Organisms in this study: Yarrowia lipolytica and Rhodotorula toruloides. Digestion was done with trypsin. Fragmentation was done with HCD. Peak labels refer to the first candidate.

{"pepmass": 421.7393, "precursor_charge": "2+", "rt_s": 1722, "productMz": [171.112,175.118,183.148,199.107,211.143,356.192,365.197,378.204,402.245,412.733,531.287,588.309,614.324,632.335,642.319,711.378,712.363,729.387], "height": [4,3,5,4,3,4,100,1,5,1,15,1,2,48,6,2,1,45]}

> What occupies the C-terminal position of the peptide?
Arginine [R].

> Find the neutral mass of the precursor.
It comes to 841.464 Da, via (m/z − 1.00728) × 2.

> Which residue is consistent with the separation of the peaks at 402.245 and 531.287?
Peak-to-peak difference 129.042; matches glutamate (E), residue mass 129.043.

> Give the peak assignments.
175.118 = y1 +R; 402.245 = y3 +NL; 531.287 = y4 +E; 632.335 = y5 +T; 729.387 = y6 +P; 365.197 = y6^2; 211.143 = b2 +IP; 614.324 = y5-H2O; 711.378 = y6-H2O; 712.363 = y6-NH3; 356.192 = y6-H2O^2; 183.148 = a2; 412.733 = prec-H2O^2; 171.112 = internal PT-CO; 199.107 = internal PT

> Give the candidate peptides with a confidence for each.
IPTENLR
Match probability: 0.99
Could also be: n/a